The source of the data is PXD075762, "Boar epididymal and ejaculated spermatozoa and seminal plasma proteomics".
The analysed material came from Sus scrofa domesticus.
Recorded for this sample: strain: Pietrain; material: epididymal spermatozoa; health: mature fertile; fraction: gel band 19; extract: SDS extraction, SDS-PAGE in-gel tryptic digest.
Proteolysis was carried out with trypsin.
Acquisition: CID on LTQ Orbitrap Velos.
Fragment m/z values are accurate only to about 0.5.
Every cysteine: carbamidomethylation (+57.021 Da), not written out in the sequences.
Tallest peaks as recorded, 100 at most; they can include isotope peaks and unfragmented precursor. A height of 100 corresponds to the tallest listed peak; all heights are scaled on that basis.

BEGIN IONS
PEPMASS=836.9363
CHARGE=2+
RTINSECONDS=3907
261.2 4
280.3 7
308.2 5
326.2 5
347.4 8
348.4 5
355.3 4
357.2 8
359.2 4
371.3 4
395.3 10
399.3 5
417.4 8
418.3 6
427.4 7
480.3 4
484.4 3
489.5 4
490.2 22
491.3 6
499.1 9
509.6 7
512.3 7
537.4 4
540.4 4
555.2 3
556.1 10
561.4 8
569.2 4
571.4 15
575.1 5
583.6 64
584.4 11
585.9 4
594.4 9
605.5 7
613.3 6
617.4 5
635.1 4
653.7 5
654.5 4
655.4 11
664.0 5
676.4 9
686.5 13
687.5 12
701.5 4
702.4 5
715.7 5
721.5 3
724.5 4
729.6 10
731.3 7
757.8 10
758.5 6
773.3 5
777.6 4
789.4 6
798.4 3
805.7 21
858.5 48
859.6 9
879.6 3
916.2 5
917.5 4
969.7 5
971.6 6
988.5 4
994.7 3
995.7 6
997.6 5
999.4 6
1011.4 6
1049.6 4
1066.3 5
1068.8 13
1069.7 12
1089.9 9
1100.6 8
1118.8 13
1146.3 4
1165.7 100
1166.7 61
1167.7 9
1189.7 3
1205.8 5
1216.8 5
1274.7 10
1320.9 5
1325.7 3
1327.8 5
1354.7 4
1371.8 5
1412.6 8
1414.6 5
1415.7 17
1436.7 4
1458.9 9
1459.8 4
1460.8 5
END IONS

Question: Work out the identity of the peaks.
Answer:
y(3)	371.3
y(4)	484.4
y(5)	571.4
y(6)	686.5
y(8)	858.5
y(9)	971.6
y(10)	1068.8
y(11)	1165.7
y(11)++	583.6
y(12)	1325.7
y(13)	1412.6
b(2)	261.2
b(5)	605.5
b(6)	702.4
b(11)	1189.7
b(13)	1458.9
b(4)-H2O	490.2
a(4)	480.3
a(12)	1274.7
b(4)-H2O iso1	491.3
y(8) iso1	859.6
y(11) iso1	1166.7
b(13) iso1	1459.8

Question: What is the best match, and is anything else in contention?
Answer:
* FLSCPPITADSLRPV [firm]

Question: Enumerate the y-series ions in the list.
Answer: y3, y4, y5, y6, y8, y9, y10, y11, y12 and y13.

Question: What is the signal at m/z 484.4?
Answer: The signal at m/z 484.4 is annotated y(4): the last 4 residues (LRPV), charge 1+.

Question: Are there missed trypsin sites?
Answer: No site was missed.

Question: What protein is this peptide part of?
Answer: Lamin tail domain containing 2 (A0A4X1VZ79), residues 622 to 636 (other genes whose proteins hold it: 9).